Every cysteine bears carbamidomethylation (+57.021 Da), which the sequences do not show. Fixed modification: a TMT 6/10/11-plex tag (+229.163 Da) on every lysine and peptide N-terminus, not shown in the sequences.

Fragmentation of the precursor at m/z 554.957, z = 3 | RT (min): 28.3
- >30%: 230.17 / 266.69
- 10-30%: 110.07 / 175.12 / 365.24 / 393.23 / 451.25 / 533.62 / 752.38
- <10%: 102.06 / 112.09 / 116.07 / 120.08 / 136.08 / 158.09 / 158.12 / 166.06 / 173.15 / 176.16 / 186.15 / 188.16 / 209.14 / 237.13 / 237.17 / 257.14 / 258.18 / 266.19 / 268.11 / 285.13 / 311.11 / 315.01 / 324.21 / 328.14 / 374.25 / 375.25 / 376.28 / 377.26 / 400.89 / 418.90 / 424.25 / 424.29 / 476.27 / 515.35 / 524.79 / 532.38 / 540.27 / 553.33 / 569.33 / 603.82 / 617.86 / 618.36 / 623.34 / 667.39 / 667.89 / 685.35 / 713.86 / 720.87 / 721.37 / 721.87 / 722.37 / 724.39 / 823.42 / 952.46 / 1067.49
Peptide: YM[Oxidation]FEAEDKR
Confidence: secure
Alternative assignments: -
Modifications: oxidation on M2 | Chemical formula: C68[13C]8H117N15[15N]2O22S | Theoretical neutral mass: 1661.8489 Da | Backbone bonds with an ion: 6 of 8 | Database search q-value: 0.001 | Taxon: Mus musculus | Precursor neutral mass: 1661.849 Da | Order taken from the database: F3-E4, A5-E6
Fragment assignments:
y1	175.12
y2	532.38
y2^2	266.69
y3^2	324.21
y5^2	424.25
b1	393.23
b2	540.27
y1-NH3	158.09
y2-NH3	515.35
y2-NH3^2	258.18
b2-CH4SO	476.27
b3-CH4SO	623.34
b4-CH4SO	752.38
b5-CH4SO	823.42
b6-CH4SO	952.46
b7-CH4SO	1067.49
a1	365.24
p-CH4SO^3	533.62
immonium E	102.06
immonium R-NH3	112.09
immonium F	120.08
immonium Y	136.08
intact tag	230.17

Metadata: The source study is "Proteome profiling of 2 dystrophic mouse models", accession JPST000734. Species sampled: Mus musculus. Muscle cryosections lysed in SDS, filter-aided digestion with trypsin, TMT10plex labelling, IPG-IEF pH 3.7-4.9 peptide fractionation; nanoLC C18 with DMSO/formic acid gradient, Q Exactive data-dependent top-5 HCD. Sample conditions: strain: C57BL/6 background; material: tibialis anterior muscle; health: mixed: healthy and Duchenne muscular dystrophy models; multiplexed genotypes: wild type, mdx, mdx52 (3 mice each); fraction: IEF fraction 64. Protease: trypsin. The mass spectrometer used was Q Exactive, with HCD as the fragmentation method.